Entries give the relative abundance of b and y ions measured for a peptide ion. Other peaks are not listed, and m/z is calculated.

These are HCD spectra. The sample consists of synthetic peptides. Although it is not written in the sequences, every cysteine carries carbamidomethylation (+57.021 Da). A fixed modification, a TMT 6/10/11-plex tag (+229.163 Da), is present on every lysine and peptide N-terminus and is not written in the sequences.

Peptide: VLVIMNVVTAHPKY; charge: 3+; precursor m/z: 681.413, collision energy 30
182.0812 5 y1
329.2386 5 b1
387.2290 15 y4(2+)
442.3227 5 b2
473.2714 8 y6(2+)
522.8056 7 y7(2+)
541.3911 8 b3
636.3918 100 y3
654.4752 27 b4
703.9232 12 b11(2+)
773.4507 19 y4
785.5156 12 b5
844.4879 8 y5
857.4998 3 y13(2+)
899.5586 24 b6
945.5355 15 y6
998.6270 15 b7
1044.6040 7 y7
1097.6954 7 b8

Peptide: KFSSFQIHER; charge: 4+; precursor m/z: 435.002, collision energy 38
175.1190 74 y1
221.1139 19 y3(2+)
277.6559 3 y4(2+)
294.2177 18 b1(2+)
304.1616 30 y2
367.7519 17 b2(2+)
411.2679 53 b3(2+)
441.2205 66 y3
454.7839 100 b4(2+)
528.3181 46 b5(2+)
554.3045 29 y4
587.4281 4 b1
592.3474 22 b6(2+)
682.3631 7 y5
829.4315 3 y6
908.5605 2 b4
1055.6290 2 b5

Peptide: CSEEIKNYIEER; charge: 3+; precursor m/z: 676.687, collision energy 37
175.1190 95 y1
304.1616 100 y2
390.2009 22 b1
433.2041 11 y3
477.2329 7 b2
546.2882 7 y4
590.8298 6 y7(2+)
603.3337 29 b6(2+)
606.2755 23 b3
647.3718 25 y8(2+)
660.3551 75 b7(2+)
709.3515 10 y5
711.8931 15 y9(2+)
735.3181 41 b4
741.8868 61 b8(2+)
776.4144 5 y10(2+)
798.4288 32 b9(2+)
819.9305 24 y11(2+)
823.3945 14 y6
848.4022 15 b5
862.9501 61 b10(2+)
927.4714 48 b11(2+)
1180.6523 5 y7

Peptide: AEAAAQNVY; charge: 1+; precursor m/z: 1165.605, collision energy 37
301.2073 22 b1
430.2499 70 b2
501.2870 82 b3
572.3242 100 b4
643.3613 53 b5
771.4199 36 b6
885.4628 30 b7
984.5312 3 b8

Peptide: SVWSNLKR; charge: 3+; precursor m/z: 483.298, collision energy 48
175.1190 89 y1
266.6920 2 y2(2+)
317.2022 100 b1
323.2341 4 y3(2+)
380.2556 4 y4(2+)
416.2707 94 b2
423.7716 3 y5(2+)
516.8112 7 y6(2+)
566.3455 4 y7(2+)
602.3500 25 b3
689.3820 15 b4
759.5038 1 y4
803.4249 15 b5
846.5359 5 y5
916.5090 4 b6
1032.6152 4 y6

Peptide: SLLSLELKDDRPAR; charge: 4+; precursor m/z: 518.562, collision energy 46
172.1080 6 y3(2+)
175.1190 50 y1
246.1561 7 y2
250.1586 75 y4(2+)
307.6721 100 y5(2+)
317.2022 56 b1
343.2088 84 y3
365.1855 2 y6(2+)
400.5735 3 y8(3+)
430.2863 76 b2
499.3099 13 y4
510.2930 2 y11(3+)
543.3704 45 b3
547.9877 2 y12(3+)
585.6824 1 y13(3+)
614.3369 6 y5
630.4024 48 b4
633.0435 2 b13(3+)
664.8778 2 y9(2+)
671.9391 2 b8(2+)
729.4526 8 b9(2+)
743.4865 10 b5
764.9359 4 y11(2+)
786.9661 2 b10(2+)
821.4779 2 y12(2+)
872.5291 16 b6
985.6131 3 b7

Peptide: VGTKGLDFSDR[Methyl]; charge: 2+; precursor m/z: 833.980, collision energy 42
189.1346 100 y1
304.1616 4 y2
329.2386 14 b1
386.2601 6 b2
391.1936 4 y3
487.3078 7 b3
538.2620 57 y4
565.3527 20 b7(2+)
653.2889 5 y5
682.4030 4 b9(2+)
739.9164 9 b10(2+)
1129.6981 12 b7
1338.7214 8 y10
1478.8256 6 b10

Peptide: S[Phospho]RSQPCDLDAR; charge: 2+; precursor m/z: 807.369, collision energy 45
175.1190 24 y1
246.1561 100 y2
361.1830 2 y3
474.2671 11 y4
589.2940 2 y5
749.3246 1 y6
846.3774 7 y7
1061.4680 3 y9